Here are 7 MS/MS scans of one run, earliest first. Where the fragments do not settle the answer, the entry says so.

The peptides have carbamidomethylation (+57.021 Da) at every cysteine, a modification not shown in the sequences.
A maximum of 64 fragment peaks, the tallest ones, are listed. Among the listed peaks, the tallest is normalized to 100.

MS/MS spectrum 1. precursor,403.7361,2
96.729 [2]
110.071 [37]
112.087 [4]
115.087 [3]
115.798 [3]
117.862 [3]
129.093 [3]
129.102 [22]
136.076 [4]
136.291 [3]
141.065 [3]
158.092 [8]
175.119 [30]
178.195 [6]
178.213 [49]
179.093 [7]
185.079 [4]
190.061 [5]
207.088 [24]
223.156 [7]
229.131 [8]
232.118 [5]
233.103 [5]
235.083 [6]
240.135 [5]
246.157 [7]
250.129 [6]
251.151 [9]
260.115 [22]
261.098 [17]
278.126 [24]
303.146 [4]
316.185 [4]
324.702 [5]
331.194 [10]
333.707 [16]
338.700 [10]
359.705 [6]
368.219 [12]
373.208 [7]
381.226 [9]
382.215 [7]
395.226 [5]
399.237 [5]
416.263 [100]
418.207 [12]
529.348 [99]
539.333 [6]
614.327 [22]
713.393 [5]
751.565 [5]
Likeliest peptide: AS(-18.01)HLGLAR, fairly confident, 90%
Formula: C35H59N13O9
Residues whose order the peaks leave open: G5-L6
Labelled peaks:
96.729 [2] [n/a]
110.071 [37] [H immonium]
112.087 [4] [R-NH3 immonium]
115.087 [3] [n/a]
115.798 [3] [n/a]
117.862 [3] [n/a]
129.093 [3] [n/a]
129.102 [22] [n/a]
136.076 [4] [n/a]
136.291 [3] [n/a]
141.065 [3] [b2]
158.092 [8] [y1-NH3]
175.119 [30] [y1]
178.195 [6] [n/a]
178.213 [49] [n/a]
179.093 [7] [internal-S(-18.01)H-CO]
185.079 [4] [n/a]
190.061 [5] [n/a]
207.088 [24] [internal-S(-18.01)H]
223.156 [7] [internal-HL-CO]
229.131 [8] [y2-NH3]
232.118 [5] [n/a]
233.103 [5] [n/a]
235.083 [6] [n/a]
240.135 [5] [n/a]
246.157 [7] [y2]
250.129 [6] [a3]
251.151 [9] [internal-HL]
260.115 [22] [b3-H2O]
261.098 [17] [n/a]
278.126 [24] [b3]
303.146 [4] [n/a]
316.185 [4] [n/a]
324.702 [5] [n/a]
331.194 [10] [n/a]
333.707 [16] [y6 2+]
338.700 [10] [n/a]
359.705 [6] [y7-NH3 2+]
368.219 [12] [y7 2+]
373.208 [7] [n/a]
381.226 [9] [n/a]
382.215 [7] [n/a]
395.226 [5] [prec-NH3 2+]
399.237 [5] [y4-NH3]
416.263 [100] [y4]
418.207 [12] [n/a]
529.348 [99] [y5]
539.333 [6] [n/a]
614.327 [22] [n/a]
713.393 [5] [n/a]
751.565 [5] [n/a]

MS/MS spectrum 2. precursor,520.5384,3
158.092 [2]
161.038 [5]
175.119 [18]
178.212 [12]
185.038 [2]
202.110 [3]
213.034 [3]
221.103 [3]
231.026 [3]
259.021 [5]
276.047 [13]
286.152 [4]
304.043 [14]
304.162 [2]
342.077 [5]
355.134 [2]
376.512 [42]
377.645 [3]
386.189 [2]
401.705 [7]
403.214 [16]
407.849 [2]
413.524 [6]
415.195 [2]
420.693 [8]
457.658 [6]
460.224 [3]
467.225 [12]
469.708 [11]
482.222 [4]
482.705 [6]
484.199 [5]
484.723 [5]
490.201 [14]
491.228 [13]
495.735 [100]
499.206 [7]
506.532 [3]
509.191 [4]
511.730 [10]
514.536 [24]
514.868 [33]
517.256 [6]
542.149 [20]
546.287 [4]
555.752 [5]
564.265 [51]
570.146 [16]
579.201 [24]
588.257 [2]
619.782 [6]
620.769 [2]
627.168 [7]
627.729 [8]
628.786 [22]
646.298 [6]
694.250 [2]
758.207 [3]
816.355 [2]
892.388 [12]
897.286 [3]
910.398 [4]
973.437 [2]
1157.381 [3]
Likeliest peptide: unknown

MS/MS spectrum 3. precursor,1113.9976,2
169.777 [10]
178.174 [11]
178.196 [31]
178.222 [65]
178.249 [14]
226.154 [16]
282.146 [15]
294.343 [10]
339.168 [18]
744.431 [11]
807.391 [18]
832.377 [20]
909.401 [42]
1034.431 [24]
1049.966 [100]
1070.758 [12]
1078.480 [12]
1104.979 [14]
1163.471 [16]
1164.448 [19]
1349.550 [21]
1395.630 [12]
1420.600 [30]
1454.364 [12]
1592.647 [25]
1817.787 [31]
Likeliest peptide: AGP(+15.99)PAPKGDAWESDQCNTGPR, doubtful, 35%; AGPP(+15.99)APKGDAWESDQCNTGPR, doubtful, 35%; anything else, doubtful, 30%
Localization is not certain.
Labelled peaks under the best match:
169.777 [10] [n/a]
178.174 [11] [n/a]
178.196 [31] [n/a]
178.222 [65] [n/a]
178.249 [14] [n/a]
226.154 [16] [internal-PK]
282.146 [15] [internal-P(+15.99)PA]
294.343 [10] [n/a]
339.168 [18] [b4]
744.431 [11] [n/a]
807.391 [18] [b9]
832.377 [20] [y7]
909.401 [42] [y16 2+]
1034.431 [24] [y9]
1049.966 [100] [y19 2+]
1070.758 [12] [n/a]
1078.480 [12] [y20 2+]
1104.979 [14] [prec-H2O 2+]
1163.471 [16] [y10]
1164.448 [19] [n/a]
1349.550 [21] [y11]
1395.630 [12] [b14]
1420.600 [30] [y12]
1454.364 [12] [n/a]
1592.647 [25] [y14]
1817.787 [31] [y16]

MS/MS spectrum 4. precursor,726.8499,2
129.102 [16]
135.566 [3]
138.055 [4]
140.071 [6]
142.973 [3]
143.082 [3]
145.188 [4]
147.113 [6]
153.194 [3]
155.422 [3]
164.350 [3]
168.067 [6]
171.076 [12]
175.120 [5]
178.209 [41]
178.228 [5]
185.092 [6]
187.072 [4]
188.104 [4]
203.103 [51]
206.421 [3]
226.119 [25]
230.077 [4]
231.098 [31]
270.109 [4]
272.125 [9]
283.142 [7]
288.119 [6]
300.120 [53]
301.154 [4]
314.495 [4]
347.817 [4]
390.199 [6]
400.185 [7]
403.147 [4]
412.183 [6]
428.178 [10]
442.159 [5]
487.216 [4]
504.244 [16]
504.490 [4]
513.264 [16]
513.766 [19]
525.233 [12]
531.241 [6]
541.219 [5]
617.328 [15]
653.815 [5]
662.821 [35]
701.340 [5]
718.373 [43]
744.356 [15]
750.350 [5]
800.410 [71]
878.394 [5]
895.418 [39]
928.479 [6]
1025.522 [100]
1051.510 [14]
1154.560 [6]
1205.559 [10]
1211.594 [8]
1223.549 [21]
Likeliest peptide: GAP(+15.99)GEPQPCLTGPR, leaning, 75%; anything else, doubtful, 25%
Labelled peaks:
129.102 [16] [n/a]
135.566 [3] [n/a]
138.055 [4] [n/a]
140.071 [6] [n/a]
142.973 [3] [n/a]
143.082 [3] [n/a]
145.188 [4] [n/a]
147.113 [6] [n/a]
153.194 [3] [n/a]
155.422 [3] [n/a]
164.350 [3] [n/a]
168.067 [6] [n/a]
171.076 [12] [n/a]
175.120 [5] [y1]
178.209 [41] [n/a]
178.228 [5] [n/a]
185.092 [6] [n/a]
187.072 [4] [n/a]
188.104 [4] [n/a]
203.103 [51] [n/a]
206.421 [3] [n/a]
226.119 [25] [n/a]
230.077 [4] [n/a]
231.098 [31] [n/a]
270.109 [4] [n/a]
272.125 [9] [n/a]
283.142 [7] [n/a]
288.119 [6] [n/a]
300.120 [53] [internal-P(+15.99)GE]
301.154 [4] [n/a]
314.495 [4] [n/a]
347.817 [4] [n/a]
390.199 [6] [n/a]
400.185 [7] [a5]
403.147 [4] [n/a]
412.183 [6] [internal-GEPQ]
428.178 [10] [b5]
442.159 [5] [n/a]
487.216 [4] [n/a]
504.244 [16] [n/a]
504.490 [4] [n/a]
513.264 [16] [y9 2+]
513.766 [19] [y9 2+ M+1]
525.233 [12] [b6]
531.241 [6] [n/a]
541.219 [5] [n/a]
617.328 [15] [n/a]
653.815 [5] [y12-H2O 2+]
662.821 [35] [y12 2+]
701.340 [5] [n/a]
718.373 [43] [n/a]
744.356 [15] [n/a]
750.350 [5] [b8]
800.410 [71] [y7]
878.394 [5] [n/a]
895.418 [39] [n/a]
928.479 [6] [y8]
1025.522 [100] [y9]
1051.510 [14] [n/a]
1154.560 [6] [y10]
1205.559 [10] [n/a]
1211.594 [8] [y11]
1223.549 [21] [n/a]

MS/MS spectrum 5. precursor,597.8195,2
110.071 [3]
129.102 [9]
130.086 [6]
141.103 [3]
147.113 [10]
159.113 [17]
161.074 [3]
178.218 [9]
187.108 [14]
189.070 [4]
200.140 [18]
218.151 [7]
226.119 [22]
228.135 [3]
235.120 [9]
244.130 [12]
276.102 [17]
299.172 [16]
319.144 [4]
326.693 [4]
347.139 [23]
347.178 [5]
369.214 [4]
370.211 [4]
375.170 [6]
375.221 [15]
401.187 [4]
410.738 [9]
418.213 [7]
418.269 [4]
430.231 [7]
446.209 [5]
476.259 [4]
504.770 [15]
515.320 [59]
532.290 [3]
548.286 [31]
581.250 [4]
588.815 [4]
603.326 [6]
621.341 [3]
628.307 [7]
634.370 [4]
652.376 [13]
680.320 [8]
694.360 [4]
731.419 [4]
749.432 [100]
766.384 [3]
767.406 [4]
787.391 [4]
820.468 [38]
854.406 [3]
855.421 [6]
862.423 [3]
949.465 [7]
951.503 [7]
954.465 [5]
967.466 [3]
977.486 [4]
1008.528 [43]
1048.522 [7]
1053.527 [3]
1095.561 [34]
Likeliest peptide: VSGMAPHPSLAK, confident, 99%
Formula: C52H87N15O15S
Cleavage: one end was not made by the enzyme
Residues whose order the peaks leave open: S9-L10
Labelled peaks:
110.071 [3] [H immonium]
129.102 [9] [y1-H2O]
130.086 [6] [y1-NH3]
141.103 [3] [n/a]
147.113 [10] [y1]
159.113 [17] [a2]
161.074 [3] [internal-GM-CO]
178.218 [9] [n/a]
187.108 [14] [b2]
189.070 [4] [internal-GM]
200.140 [18] [y2-H2O]
218.151 [7] [y2]
226.119 [22] [b3-H2O]
228.135 [3] [n/a]
235.120 [9] [internal-PH]
244.130 [12] [b3]
276.102 [17] [internal-SGM]
299.172 [16] [n/a]
319.144 [4] [n/a]
326.693 [4] [y6 2+]
347.139 [23] [internal-SGMA]
347.178 [5] [a4]
369.214 [4] [internal-PSLA]
370.211 [4] [n/a]
375.170 [6] [b4]
375.221 [15] [y7 2+]
401.187 [4] [n/a]
410.738 [9] [y8 2+]
418.213 [7] [a5]
418.269 [4] [y4]
430.231 [7] [n/a]
446.209 [5] [b5]
476.259 [4] [y9 2+]
504.770 [15] [y10 2+]
515.320 [59] [y5]
532.290 [3] [internal-PHPSL]
548.286 [31] [y11 2+]
581.250 [4] [n/a]
588.815 [4] [prec-H2O 2+]
603.326 [6] [internal-PHPSLA]
621.341 [3] [n/a]
628.307 [7] [n/a]
634.370 [4] [y6-H2O]
652.376 [13] [y6]
680.320 [8] [b7]
694.360 [4] [n/a]
731.419 [4] [y7-H2O]
749.432 [100] [y7]
766.384 [3] [n/a]
767.406 [4] [n/a]
787.391 [4] [n/a]
820.468 [38] [y8]
854.406 [3] [n/a]
855.421 [6] [n/a]
862.423 [3] [n/a]
949.465 [7] [n/a]
951.503 [7] [y9]
954.465 [5] [n/a]
967.466 [3] [n/a]
977.486 [4] [b10]
1008.528 [43] [y10]
1048.522 [7] [b11]
1053.527 [3] [n/a]
1095.561 [34] [y11]

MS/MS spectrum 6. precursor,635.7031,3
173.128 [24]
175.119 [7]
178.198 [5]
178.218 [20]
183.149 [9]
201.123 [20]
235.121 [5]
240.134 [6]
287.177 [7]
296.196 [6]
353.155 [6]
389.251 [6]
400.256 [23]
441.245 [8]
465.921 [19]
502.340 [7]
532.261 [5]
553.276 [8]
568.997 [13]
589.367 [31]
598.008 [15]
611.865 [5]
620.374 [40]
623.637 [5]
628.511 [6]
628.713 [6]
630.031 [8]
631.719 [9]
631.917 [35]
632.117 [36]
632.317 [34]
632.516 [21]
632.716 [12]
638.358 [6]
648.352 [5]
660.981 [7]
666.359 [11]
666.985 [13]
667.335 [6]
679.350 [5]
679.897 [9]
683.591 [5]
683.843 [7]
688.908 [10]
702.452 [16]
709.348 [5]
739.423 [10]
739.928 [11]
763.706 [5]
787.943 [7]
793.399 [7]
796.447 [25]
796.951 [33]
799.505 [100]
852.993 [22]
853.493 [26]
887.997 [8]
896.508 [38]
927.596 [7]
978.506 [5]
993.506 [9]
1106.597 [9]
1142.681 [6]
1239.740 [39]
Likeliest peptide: LSINTHPSQKPLSITVR(+14.02), leaning, 75%; anything else, doubtful, 25%
Labelled peaks:
173.128 [24] [a2]
175.119 [7] [n/a]
178.198 [5] [n/a]
178.218 [20] [n/a]
183.149 [9] [n/a]
201.123 [20] [b2]
235.121 [5] [internal-HP]
240.134 [6] [n/a]
287.177 [7] [n/a]
296.196 [6] [b3-H2O]
353.155 [6] [internal-NTH]
389.251 [6] [y3]
400.256 [23] [y7 2+]
441.245 [8] [internal-PSQK]
465.921 [19] [n/a]
502.340 [7] [y4]
532.261 [5] [n/a]
553.276 [8] [n/a]
568.997 [13] [y15 3+]
589.367 [31] [y5]
598.008 [15] [y16 3+]
611.865 [5] [y11-NH3 2+]
620.374 [40] [y11 2+]
623.637 [5] [n/a]
628.511 [6] [n/a]
628.713 [6] [n/a]
630.031 [8] [prec-NH3 3+]
631.719 [9] [n/a]
631.917 [35] [n/a]
632.117 [36] [n/a]
632.317 [34] [n/a]
632.516 [21] [n/a]
632.716 [12] [n/a]
638.358 [6] [a6]
648.352 [5] [b6-H2O]
660.981 [7] [n/a]
666.359 [11] [b6]
666.985 [13] [n/a]
667.335 [6] [n/a]
679.350 [5] [n/a]
679.897 [9] [y12-H2O 2+]
683.591 [5] [n/a]
683.843 [7] [n/a]
688.908 [10] [y12 2+]
702.452 [16] [y6]
709.348 [5] [n/a]
739.423 [10] [y13 2+]
739.928 [11] [y13 2+ M+1]
763.706 [5] [n/a]
787.943 [7] [y14-NH3 2+]
793.399 [7] [n/a]
796.447 [25] [y14 2+]
796.951 [33] [y14 2+ M+1]
799.505 [100] [y7]
852.993 [22] [y15 2+]
853.493 [26] [y15 2+ M+1]
887.997 [8] [y16-NH3 2+]
896.508 [38] [y16 2+]
927.596 [7] [y8]
978.506 [5] [b9]
993.506 [9] [n/a]
1106.597 [9] [b10]
1142.681 [6] [y10]
1239.740 [39] [y11]

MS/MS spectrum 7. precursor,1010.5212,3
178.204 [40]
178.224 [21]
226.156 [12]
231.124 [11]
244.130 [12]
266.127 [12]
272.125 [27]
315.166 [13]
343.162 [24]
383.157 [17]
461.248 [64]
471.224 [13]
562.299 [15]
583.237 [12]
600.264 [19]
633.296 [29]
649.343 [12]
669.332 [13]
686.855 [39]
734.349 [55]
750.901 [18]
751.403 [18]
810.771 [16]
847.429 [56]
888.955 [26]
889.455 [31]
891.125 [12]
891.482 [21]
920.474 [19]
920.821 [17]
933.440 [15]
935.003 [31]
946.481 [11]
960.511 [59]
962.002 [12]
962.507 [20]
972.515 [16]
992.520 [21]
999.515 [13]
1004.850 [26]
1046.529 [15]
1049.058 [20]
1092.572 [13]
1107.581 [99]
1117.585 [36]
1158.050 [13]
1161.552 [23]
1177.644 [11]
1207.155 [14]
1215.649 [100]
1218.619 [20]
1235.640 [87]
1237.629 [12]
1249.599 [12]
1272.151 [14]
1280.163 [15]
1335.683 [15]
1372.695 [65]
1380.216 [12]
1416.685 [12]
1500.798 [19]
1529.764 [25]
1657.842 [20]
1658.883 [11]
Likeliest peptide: N(+0.98)GVAQEPVHLDSPAIKHQFLLTGDTQGR, confident, 99%
Formula: C132H209N39O43
Residues whose order the peaks leave open: N1-V3, P7-V8, P13-A14, G23-D24, Q26-R28
Labelled peaks:
178.204 [40] [n/a]
178.224 [21] [n/a]
226.156 [12] [n/a]
231.124 [11] [y4 2+]
244.130 [12] [a3]
266.127 [12] [internal-HQ]
272.125 [27] [b3]
315.166 [13] [a4]
343.162 [24] [b4]
383.157 [17] [n/a]
461.248 [64] [y4]
471.224 [13] [b5]
562.299 [15] [internal-PVHLD]
583.237 [12] [b6-NH3]
600.264 [19] [b6]
633.296 [29] [y6]
649.343 [12] [n/a]
669.332 [13] [n/a]
686.855 [39] [y12 2+]
734.349 [55] [y7]
750.901 [18] [y13 2+]
751.403 [18] [y13 2+ M+1]
810.771 [16] [n/a]
847.429 [56] [y8]
888.955 [26] [b17-H2O 2+]
889.455 [31] [b17-NH3 2+]
891.125 [12] [n/a]
891.482 [21] [y16 2+]
920.474 [19] [n/a]
920.821 [17] [n/a]
933.440 [15] [b9]
935.003 [31] [y17 2+]
946.481 [11] [n/a]
960.511 [59] [y9]
962.002 [12] [b18 2+]
962.507 [20] [b18 2+ M+1]
972.515 [16] [n/a]
992.520 [21] [y18 2+]
999.515 [13] [n/a]
1004.850 [26] [prec-NH3 3+]
1046.529 [15] [b10]
1049.058 [20] [y19 2+]
1092.572 [13] [n/a]
1107.581 [99] [y10]
1117.585 [36] [y20 2+]
1158.050 [13] [n/a]
1161.552 [23] [b11]
1177.644 [11] [n/a]
1207.155 [14] [n/a]
1215.649 [100] [y22 2+]
1218.619 [20] [y11-NH3]
1235.640 [87] [y11]
1237.629 [12] [n/a]
1249.599 [12] [n/a]
1272.151 [14] [n/a]
1280.163 [15] [y23 2+]
1335.683 [15] [b25 2+]
1372.695 [65] [y12]
1380.216 [12] [n/a]
1416.685 [12] [b14]
1500.798 [19] [y13]
1529.764 [25] [b15]
1657.842 [20] [b16]
1658.883 [11] [n/a]

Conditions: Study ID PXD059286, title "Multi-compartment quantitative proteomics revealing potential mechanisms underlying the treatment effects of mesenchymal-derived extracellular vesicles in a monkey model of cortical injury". Organism(s): Macaca mulatta. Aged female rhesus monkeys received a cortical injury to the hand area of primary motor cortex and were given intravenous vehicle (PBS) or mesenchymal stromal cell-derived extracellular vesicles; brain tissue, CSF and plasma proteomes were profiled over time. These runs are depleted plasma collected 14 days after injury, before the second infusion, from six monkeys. Experimental condition: material: depleted plasma; health: cortical injury of primary motor cortex; time: 14 days after injury (before second infusion). Peptides were produced with trypsin as the protease. Mass spectrometer Orbitrap Fusion Lumos, fragmentation HCD.